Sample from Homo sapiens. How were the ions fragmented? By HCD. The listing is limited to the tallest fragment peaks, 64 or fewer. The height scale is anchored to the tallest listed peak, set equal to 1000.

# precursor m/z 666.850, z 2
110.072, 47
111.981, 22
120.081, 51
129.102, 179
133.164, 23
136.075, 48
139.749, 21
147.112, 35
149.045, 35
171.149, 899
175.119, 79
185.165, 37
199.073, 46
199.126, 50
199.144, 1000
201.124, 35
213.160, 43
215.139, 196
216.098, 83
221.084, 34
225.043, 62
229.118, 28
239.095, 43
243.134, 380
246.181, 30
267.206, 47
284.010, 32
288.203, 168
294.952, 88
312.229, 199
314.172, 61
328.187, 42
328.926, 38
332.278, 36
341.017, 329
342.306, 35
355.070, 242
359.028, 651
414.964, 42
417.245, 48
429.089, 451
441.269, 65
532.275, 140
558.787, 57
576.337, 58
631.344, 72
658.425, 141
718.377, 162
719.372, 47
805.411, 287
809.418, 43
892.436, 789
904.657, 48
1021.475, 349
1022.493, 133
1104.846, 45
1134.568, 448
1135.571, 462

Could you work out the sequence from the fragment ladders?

The precursor m/z of 666.850 at charge 2+ translates to a neutral mass of 1331.685 Da.

y series | from C-terminus | start H2O + H+ (19.018):
y1 175.119: +156.101 = R
y2 288.203: +113.084 = L/I
y3 417.245: +129.042 = E
y4 532.275: +115.030 = D
y5 631.344: +99.069 = V
y6 718.377: +87.033 = S
y7 805.411: +87.034 = S
y8 892.436: +87.025 = S
y9 1021.475: +129.039 = E
y10 1134.568: +113.093 = L/I
MH+ exceeds the last y ion by 198.12, corresponding to tentatively V + V

b ions, from the N-terminus, starting at a proton (1.007):
b2 199.144: +198.137 = tentatively V + V
b3 312.229: +113.085 = L/I
b4 441.269: +129.040 = E

These singly charged ions give only part of the sequence: <198.137>LESSSVDELR. Each L may be isoleucine.

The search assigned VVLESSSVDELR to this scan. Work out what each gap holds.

- VV: calculated 198.137, observed 198.137
The whole peptide comes to 1331.693 Da, against 1331.685 measured.

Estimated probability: 0.99
Fragment assignments:
b2+: 199.144
a2+: 171.149
y8+: 892.436
y10+ isotope: 1135.571
y10+: 1134.568
LE internal: 243.134
y9+: 1021.475
y7+: 805.411
b3+: 312.229
LE-CO internal: 215.139
y2+: 288.203
y6+: 718.377
y4+: 532.275
y1+: 175.119
y5+: 631.344
b4+: 441.269
y10-H2O++: 558.787
y3+: 417.245
VL internal: 213.160
VL-CO internal: 185.165